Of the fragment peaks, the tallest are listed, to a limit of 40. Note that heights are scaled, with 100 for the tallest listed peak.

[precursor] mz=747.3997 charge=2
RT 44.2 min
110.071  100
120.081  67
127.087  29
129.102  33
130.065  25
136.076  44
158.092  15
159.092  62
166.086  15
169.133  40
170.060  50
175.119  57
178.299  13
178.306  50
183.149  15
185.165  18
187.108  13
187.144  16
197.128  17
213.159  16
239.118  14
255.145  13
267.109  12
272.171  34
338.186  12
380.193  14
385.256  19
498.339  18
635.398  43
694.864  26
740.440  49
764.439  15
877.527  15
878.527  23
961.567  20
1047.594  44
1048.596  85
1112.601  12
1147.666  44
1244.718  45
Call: WPVSM[+15.9949]LEHILPR
Posterior probability: 0.99
Monoisotopic mass: 1492.7861 Da; Precursor mass error: -0.8 ppm; Taxon: Scylla paramamosain; Precursor neutral mass: 1492.785 Da; Stretches of unproven order: W1-M5
Fragment matches: 110.07 is imm H; 158.09 is y1-NH3; 159.09 is imm W; 175.12 is y1; 255.15 is y2-NH3; 272.17 is y2; 380.19 is internal LEH; 385.26 is y3; 498.34 is y4; 635.40 is y5; 764.44 is y6; 877.53 is y7; 1047.59 is y9-CH4SO

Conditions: Organism: Scylla paramamosain. The digest was prepared with trypsin. MS2 spectra: HCD, acquired on Orbitrap Fusion Lumos.